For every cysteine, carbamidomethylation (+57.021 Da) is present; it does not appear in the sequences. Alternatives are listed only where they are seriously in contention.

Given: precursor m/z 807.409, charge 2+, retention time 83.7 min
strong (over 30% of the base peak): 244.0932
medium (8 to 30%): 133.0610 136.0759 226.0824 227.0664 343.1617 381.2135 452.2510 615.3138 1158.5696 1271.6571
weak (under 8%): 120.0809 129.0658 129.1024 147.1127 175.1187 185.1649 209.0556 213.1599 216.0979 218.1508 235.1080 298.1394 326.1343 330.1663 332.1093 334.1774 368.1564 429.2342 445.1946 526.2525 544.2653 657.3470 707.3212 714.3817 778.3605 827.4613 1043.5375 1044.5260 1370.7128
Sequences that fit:
* DQVIDSELVYAYAK - near certain
Chemical formula: C73H112N16O25 | Cleavages seen: 11 of 13 | From protein: Clathrin heavy chain (BN1205_084360, B9PTE8) | Neutral mass: 1612.803 Da
Identified fragments:
ion	m/z
y1	147.1127
y2	218.1508
y3	381.2135
y4	452.2510
y5	615.3138
y6	714.3817
y7	827.4613
y9	1043.5375
y10	1158.5696
y11	1271.6571
y12	1370.7128
b2	244.0932
b3	343.1617
y1-H2O	129.1024
b2-H2O	226.0824
b2-NH3	227.0664
b3-NH3	326.1343
a2	216.0979
internal-VI-CO	185.1649
internal-VI	213.1599
internal-YA	235.1080
internal-SEL	330.1663
internal-DSE	332.1093
internal-VYA	334.1774
internal-SELV	429.2342
internal-IDSE	445.1946
immonium Y	136.0759

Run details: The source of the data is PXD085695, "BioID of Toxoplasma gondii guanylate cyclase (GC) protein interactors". Organism of origin: Toxoplasma gondii RH. Experimental condition: strain: RH; material: tachyzoites (purified from human foreskin fibroblasts); treatment: biotin 160 µM; time: 18 h; medium: D10 medium on human foreskin fibroblasts; extract: streptavidin pull-down of biotinylated proteins, on-bead trypsin digest. enzyme=trypsin. Source instrument: Q Exactive.